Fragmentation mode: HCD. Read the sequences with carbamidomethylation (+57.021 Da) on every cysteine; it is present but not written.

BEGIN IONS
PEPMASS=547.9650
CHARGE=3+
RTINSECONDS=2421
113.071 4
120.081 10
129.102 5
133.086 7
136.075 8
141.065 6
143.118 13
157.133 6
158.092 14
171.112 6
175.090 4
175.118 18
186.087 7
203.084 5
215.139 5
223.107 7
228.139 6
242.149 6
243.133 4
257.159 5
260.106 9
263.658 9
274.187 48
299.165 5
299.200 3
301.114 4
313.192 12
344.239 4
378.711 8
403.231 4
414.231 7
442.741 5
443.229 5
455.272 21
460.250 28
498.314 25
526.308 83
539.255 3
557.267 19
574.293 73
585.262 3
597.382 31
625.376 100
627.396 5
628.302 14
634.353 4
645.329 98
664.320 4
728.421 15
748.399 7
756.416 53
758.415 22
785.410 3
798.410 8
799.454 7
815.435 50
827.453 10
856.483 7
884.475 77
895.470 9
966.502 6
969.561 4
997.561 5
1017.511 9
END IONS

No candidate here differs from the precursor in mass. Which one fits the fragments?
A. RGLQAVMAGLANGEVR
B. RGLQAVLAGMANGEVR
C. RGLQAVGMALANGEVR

Candidate A.

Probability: 99%
Identified fragments: b6 at 625.38, y6 at 645.33, b5 at 526.31, b9 at 884.48, y5 at 574.29, b7 at 756.42, y8 at 815.44, y2 at 274.19, a6 at 597.38, y4 at 460.25, a5 at 498.31, y7 at 758.42, b4 at 455.27, y5-NH3 at 557.27, y1 at 175.12, a7 at 728.42, y6-NH3 at 628.30, y1-NH3 at 158.09, internal GL-CO at 143.12, b6^2 at 313.19, b8 at 827.45, internal MAG at 260.11, y10 at 1017.51, b5^2 at 263.66, y8-NH3 at 798.41, b7^2 at 378.71, b8^2 at 414.23, internal AN at 186.09, a9 at 856.48, a8 at 799.45, b4^2 at 228.14, internal GL at 171.11, internal LQ at 242.15, b9^2 at 442.74, b10 at 997.56, internal MA at 203.08, y2-NH3 at 257.16, internal NGE at 301.11, internal MA-CO at 175.09, a10 at 969.56, y3 at 403.23